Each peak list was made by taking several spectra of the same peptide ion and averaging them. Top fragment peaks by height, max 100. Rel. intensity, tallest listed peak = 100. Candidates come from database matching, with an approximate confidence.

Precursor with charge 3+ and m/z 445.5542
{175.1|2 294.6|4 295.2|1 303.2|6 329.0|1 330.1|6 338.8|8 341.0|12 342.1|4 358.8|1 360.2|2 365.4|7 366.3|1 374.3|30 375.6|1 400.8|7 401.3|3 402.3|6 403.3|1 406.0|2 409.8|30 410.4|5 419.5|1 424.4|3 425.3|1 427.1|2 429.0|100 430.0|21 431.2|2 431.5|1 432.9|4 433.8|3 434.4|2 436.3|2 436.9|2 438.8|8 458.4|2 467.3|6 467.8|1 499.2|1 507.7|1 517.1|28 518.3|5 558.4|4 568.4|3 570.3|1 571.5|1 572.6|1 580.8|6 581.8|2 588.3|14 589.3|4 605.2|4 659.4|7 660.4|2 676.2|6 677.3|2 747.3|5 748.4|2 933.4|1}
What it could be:
* RM(ox)TEAAAADVQR: 99%
Mods: oxidation on M2
Fragment assignments: 409.8 [b8²⁺], 374.3 [b7²⁺], 588.3 [y5], 338.8 [b6²⁺], 659.4 [y6], 467.3 [b9²⁺], 402.3 [y3], 676.2 [b6], 303.2 [y2], 747.3 [b7], 589.3 [y5 isotope], 605.2 [b5], 748.4 [b7 isotope], 677.3 [b6 isotope], 660.4 [y6 isotope], 403.3 [y3 isotope]

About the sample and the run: The analysed material came from Rattus norvegicus. The peptide ions were fragmented by CID. Fragment masses are of low resolution, good to about 0.5 m/z.